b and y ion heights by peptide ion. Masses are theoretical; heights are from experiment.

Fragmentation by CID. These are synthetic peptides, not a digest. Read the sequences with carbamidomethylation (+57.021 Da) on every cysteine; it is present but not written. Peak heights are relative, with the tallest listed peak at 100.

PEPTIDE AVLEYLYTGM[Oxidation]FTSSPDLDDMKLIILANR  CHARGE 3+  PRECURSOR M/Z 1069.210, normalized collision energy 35
360.199  4 "y3+"
413.239  4 "b4+"
470.819  2 "y8++"
473.283  4 "y4+"
536.339  2 "y9++"
576.303  7 "b5+"
586.367  9 "y5+"
593.852  2 "y10++"
651.366  2 "y11++"
689.387  14 "b6+"
699.451  8 "y6+"
765.421  5 "y13++"
812.535  5 "y7+"
813.948  19 "y14++"
852.450  12 "b7+"
857.464  32 "y15++"
900.980  15 "y16++"
951.504  26 "y17++"
953.498  13 "b8+"
1010.519  8 "b9+"
1025.038  17 "y18++"
1071.671  2 "y9+"
1098.556  21 "y19++"
1127.066  78 "y20++"
1157.555  9 "b10+"
1177.590  59 "y21++"
1186.698  4 "y10+"
1197.548  4 "b21++"
1254.090  7 "b22++"
1259.122  100 "y22++"
1301.725  10 "y11+"
1304.623  7 "b11+"
1310.632  13 "b23++"
1315.664  49 "y23++"
1397.196  15 "y24++"
1405.671  5 "b12+"
1414.809  6 "y12+"
1423.716  7 "b25++"
1461.717  14 "y25++"
1492.703  4 "b13+"
1518.259  3 "y26++"
1529.836  3 "y13+"
1579.735  7 "b14+"
1626.888  4 "y14+"
1713.920  2 "y15+"
1791.815  1 "b16+"

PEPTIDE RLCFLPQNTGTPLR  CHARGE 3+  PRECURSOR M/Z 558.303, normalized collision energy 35
175.119  1 "y1+"
193.132  1 "y3++"
215.615  1 "b3++"
243.655  1 "y4++"
270.192  1 "b2+"
272.166  1 "y5++"
288.203  1 "y2+"
289.149  2 "b4++"
322.690  1 "y6++"
345.691  10 "b5++"
379.711  3 "y7++"
385.256  14 "y3+"
394.218  3 "b6++"
430.223  6 "b3+"
443.741  2 "y8++"
458.247  18 "b7++"
486.303  7 "y4+"
492.267  52 "y9++"
515.269  18 "b8++"
543.325  47 "y5+"
548.809  24 "y10++"
565.792  21 "b9++"
577.292  21 "b4+"
594.303  7 "b10++"
622.343  2 "y11++"
644.373  18 "y6+"
644.827  18 "b11++"
690.376  100 "b5+"
693.353  2 "b12++"
702.359  4 "y12++"
749.895  3 "b13++"
758.416  14 "y7+"
787.428  4 "b6+"
886.474  1 "y8+"
915.487  14 "b7+"
983.527  6 "y9+"
1029.530  4 "b8+"
1130.578  1 "b9+"
1187.599  1 "b10+"
1288.647  1 "b11+"

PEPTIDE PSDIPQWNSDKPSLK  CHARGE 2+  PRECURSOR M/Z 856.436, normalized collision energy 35
260.197  1 "y2+"
300.119  14 "b3+"
347.229  1 "y3+"
413.203  15 "b4+"
444.282  14 "y4+"
510.256  2 "b5+"
572.377  20 "y5+"
601.812  1 "y10++"
638.314  2 "b6+"
650.338  31 "y11++"
683.325  1 "b12++"
687.404  3 "y6+"
706.880  43 "y12++"
726.841  2 "b13++"
764.394  5 "y13++"
774.436  8 "y7+"
783.383  2 "b14++"
807.910  6 "y14++"
824.394  33 "b7+"
888.479  9 "y8+"
938.437  3 "b8+"
1025.469  1 "b9+"
1074.558  12 "y9+"
1140.496  20 "b10+"
1202.616  3 "y10+"
1268.591  13 "b11+"
1299.669  100 "y11+"
1365.643  1 "b12+"
1412.753  2 "y12+"
1452.675  1 "b13+"
1527.780  1 "y13+"
1565.759  1 "b14+"
1614.812  1 "y14+"

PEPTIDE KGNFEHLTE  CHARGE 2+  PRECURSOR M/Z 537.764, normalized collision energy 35
186.124  1 "b2+"
249.108  27 "y2+"
250.129  2 "y4++"
300.167  1 "b3+"
357.172  11 "b6++"
362.192  3 "y3+"
388.185  1 "y6++"
413.714  23 "b7++"
447.235  4 "b4+"
464.238  100 "b8++"
473.717  1 "y8++"
499.251  7 "y4+"
576.278  6 "b5+"
628.294  3 "y5+"
713.337  32 "b6+"
775.362  2 "y6+"
826.421  56 "b7+"
889.405  1 "y7+"
927.468  4 "b8+"
946.427  11 "y8+"

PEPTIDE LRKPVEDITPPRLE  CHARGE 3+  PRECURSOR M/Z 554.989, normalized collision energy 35
209.126  1 "y3++"
257.653  1 "y4++"
261.145  1 "y2+"
270.192  4 "b2+"
297.708  1 "b5++"
306.179  20 "y5++"
356.703  5 "y6++"
362.229  7 "b6++"
398.287  2 "b3+"
413.245  4 "y7++"
417.246  2 "y3+"
419.743  35 "b7++"
470.759  6 "y8++"
476.285  25 "b8++"
495.340  1 "b4+"
514.298  17 "y4+"
526.809  33 "b9++"
535.280  1 "y9++"
575.335  3 "b10++"
594.409  6 "b5+"
611.351  100 "y5+"
623.861  1 "b11++"
633.340  1 "y11++"
697.388  1 "y12++"
701.912  1 "b12++"
712.399  49 "y6+"
723.451  6 "b6+"
758.454  1 "b13++"
775.438  1 "y13++"
825.483  12 "y7+"
838.478  6 "b7+"
940.510  6 "y8+"
951.562  4 "b8+"
1052.610  5 "b9+"
1069.552  1 "y9+"
1168.621  1 "y10+"

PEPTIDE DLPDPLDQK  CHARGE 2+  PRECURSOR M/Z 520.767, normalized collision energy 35
147.113  1 "y1+"
229.118  7 "b2+"
252.145  1 "y4++"
275.171  6 "y2+"
300.671  1 "y5++"
326.171  1 "b3+"
358.185  1 "y6++"
390.198  1 "y3+"
406.711  100 "y7++"
441.198  1 "b4+"
463.253  1 "y8++"
503.282  1 "y4+"
538.251  3 "b5+"
600.335  5 "y5+"
651.335  1 "b6+"
715.362  2 "y6+"
766.362  6 "b7+"
812.415  29 "y7+"
894.420  1 "b8+"

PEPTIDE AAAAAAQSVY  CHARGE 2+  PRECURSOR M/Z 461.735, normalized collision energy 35
143.081  1 "b2+"
182.081  49 "y1+"
214.119  2 "b3+"
281.150  3 "y2+"
285.156  5 "b4+"
356.193  19 "b5+"
368.182  24 "y3+"
427.230  19 "b6+"
496.240  26 "y4+"
555.289  40 "b7+"
567.277  25 "y5+"
638.314  8 "y6+"
642.321  6 "b8+"
709.352  3 "y7+"
741.389  100 "b9+"
780.389  1 "y8+"
851.426  1 "y9+"

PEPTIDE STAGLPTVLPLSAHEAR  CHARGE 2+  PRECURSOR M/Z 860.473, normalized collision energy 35
246.156  1 "y2+"
260.124  1 "b3+"
317.146  1 "b4+"
375.199  1 "y3+"
430.230  5 "b5+"
440.735  1 "y8++"
497.277  1 "y9++"
512.258  3 "y4+"
527.282  1 "b6+"
546.812  1 "y10++"
583.295  2 "y5+"
597.336  1 "y11++"
628.330  1 "b7+"
645.862  54 "y12++"
670.327  5 "y6+"
673.377  2 "b14++"
702.404  3 "y13++"
727.398  5 "b8+"
730.915  5 "y14++"
737.899  1 "b15++"
766.433  5 "y15++"
773.417  1 "b16++"
783.411  1 "y7+"
816.957  1 "y16++"
840.483  6 "b9+"
880.464  73 "y8+"
937.535  1 "b10+"
993.548  43 "y9+"
1050.619  1 "b11+"
1092.616  7 "y10+"
1137.651  1 "b12+"
1193.664  4 "y11+"
1208.688  1 "b13+"
1290.716  100 "y12+"
1345.747  1 "b14+"
1403.801  1 "y13+"
1460.822  1 "y14+"
1474.790  2 "b15+"
1531.859  1 "y15+"
1545.827  1 "b16+"
1632.907  1 "y16+"

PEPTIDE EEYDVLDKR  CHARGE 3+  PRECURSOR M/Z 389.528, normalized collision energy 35
152.111  1 "y2++"
175.119  35 "y1+"
209.624  3 "y3++"
259.092  2 "b2+"
266.166  32 "y4++"
303.214  6 "y2+"
315.700  26 "y5++"
373.214  74 "y6++"
418.241  1 "y3+"
454.745  100 "y7++"
496.732  2 "b8++"
519.267  13 "y8++"
531.325  2 "y4+"
537.183  1 "b4+"
630.393  7 "y5+"
636.251  4 "b5+"
749.335  1 "b6+"
908.484  1 "y7+"

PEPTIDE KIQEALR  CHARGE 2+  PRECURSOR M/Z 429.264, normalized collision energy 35
175.119  91 "y1+"
242.186  39 "b2+"
250.147  2 "b4++"
285.666  3 "b5++"
288.203  100 "y2+"
342.208  14 "b6++"
359.240  5 "y3+"
365.216  15 "y6++"
370.245  7 "b3+"
488.283  8 "y4+"
499.287  2 "b4+"
570.325  38 "b5+"
616.341  25 "y5+"
683.409  33 "b6+"
729.425  11 "y6+"

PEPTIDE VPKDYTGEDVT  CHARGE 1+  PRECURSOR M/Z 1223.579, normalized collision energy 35
440.250  1 "b4+"
463.203  1 "y4+"
520.225  1 "y5+"
603.314  4 "b5+"
621.273  1 "y6+"
704.361  7 "b6+"
761.383  4 "b7+"
784.336  3 "y7+"
890.425  21 "b8+"
899.363  1 "y8+"
1005.452  51 "b9+"
1027.458  29 "y9+"
1104.521  100 "b10+"
1124.511  9 "y10+"

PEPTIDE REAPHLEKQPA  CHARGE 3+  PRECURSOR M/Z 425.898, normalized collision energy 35
179.098  1 "b3++"
187.108  52 "y2+"
222.134  2 "y4++"
286.151  4 "b2+"
296.154  85 "b5++"
315.166  4 "y3+"
343.198  12 "y6++"
352.696  21 "b6++"
357.188  11 "b3+"
411.727  2 "y7++"
417.217  25 "b7++"
443.261  9 "y4+"
454.241  23 "b4+"
460.253  1 "y8++"
481.264  52 "b8++"
495.772  2 "y9++"
545.294  100 "b9++"
560.293  1 "y10++"
572.304  19 "y5+"
591.300  22 "b5+"
593.820  1 "b10++"
685.388  23 "y6+"
704.384  4 "b6+"
822.447  1 "y7+"
833.426  6 "b7+"
919.500  1 "y8+"
961.521  1 "b8+"

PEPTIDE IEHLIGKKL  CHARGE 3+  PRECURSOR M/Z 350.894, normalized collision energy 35
132.102  2 "y1+"
190.600  1 "b3++"
223.160  3 "y4++"
243.134  13 "b2+"
247.142  1 "b4++"
260.197  4 "y2+"
279.702  3 "y5++"
303.684  1 "b5++"
332.195  1 "b6++"
336.244  9 "y6++"
380.193  6 "b3+"
388.292  1 "y3+"
396.242  3 "b7++"
404.774  61 "y7++"
445.313  15 "y4+"
460.290  39 "b8++"
469.295  100 "y8++"
493.277  5 "b4+"
558.397  5 "y5+"
606.361  1 "b5+"
663.382  1 "b6+"
671.481  2 "y6+"
791.477  1 "b7+"
808.540  1 "y7+"

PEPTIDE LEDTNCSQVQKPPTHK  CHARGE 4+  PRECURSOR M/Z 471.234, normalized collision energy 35
147.113  3 "y1+"
193.113  1 "y3++"
193.780  1 "y5+++"
243.134  18 "b2+"
279.164  1 "y7+++"
284.172  1 "y2+"
290.166  5 "y5++"
312.187  5 "y8+++"
354.214  5 "y6++"
354.873  4 "y9+++"
358.161  7 "b3+"
383.884  11 "y10+++"
385.219  2 "y3+"
418.243  19 "y7++"
437.228  23 "y11+++"
459.209  42 "b4+"
482.272  6 "y4+"
508.924  8 "y13+++"
531.806  80 "y9++"
547.267  66 "y14+++"
573.251  15 "b5+"
575.322  100 "y10++"
579.274  38 "b15+++"
579.325  38 "y5+"
590.281  20 "y15+++"
652.301  1 "b11++"
655.338  48 "y11++"
707.420  6 "y6+"
712.359  7 "y12++"
733.282  7 "b6+"
820.314  2 "b7+"
820.396  2 "y14++"
835.478  1 "y7+"
934.547  1 "y8+"
948.373  3 "b8+"
1047.441  1 "b9+"